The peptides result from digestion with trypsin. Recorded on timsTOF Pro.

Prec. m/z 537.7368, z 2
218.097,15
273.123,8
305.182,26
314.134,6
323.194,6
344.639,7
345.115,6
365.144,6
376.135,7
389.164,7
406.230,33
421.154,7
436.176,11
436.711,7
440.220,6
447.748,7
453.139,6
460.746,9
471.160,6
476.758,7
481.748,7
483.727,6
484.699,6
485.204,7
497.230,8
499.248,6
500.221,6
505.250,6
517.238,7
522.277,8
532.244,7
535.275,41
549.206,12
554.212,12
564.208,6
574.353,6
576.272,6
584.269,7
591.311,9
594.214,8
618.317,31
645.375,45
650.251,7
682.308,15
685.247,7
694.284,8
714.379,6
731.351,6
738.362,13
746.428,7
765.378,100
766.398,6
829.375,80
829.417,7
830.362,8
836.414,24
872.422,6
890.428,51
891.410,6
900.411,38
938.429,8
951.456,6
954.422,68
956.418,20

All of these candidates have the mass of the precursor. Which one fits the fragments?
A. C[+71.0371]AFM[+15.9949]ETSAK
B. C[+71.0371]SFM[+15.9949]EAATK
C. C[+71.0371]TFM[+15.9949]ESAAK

A, namely C[+71.0371]AFM[+15.9949]ETSAK. The matched b and y ions number 6 for A, 1 for B and 1 for C.

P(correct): 0.99
Fragment assignments: [(765.38, "y7-CH4SO"), (829.38, "y7"), (535.28, "y5"), (900.41, "y8"), (406.23, "y4"), (305.18, "y3"), (836.41, "y8-CH4SO"), (218.10, "a2"), (682.31, "y6"), (389.16, "ETSA internal")]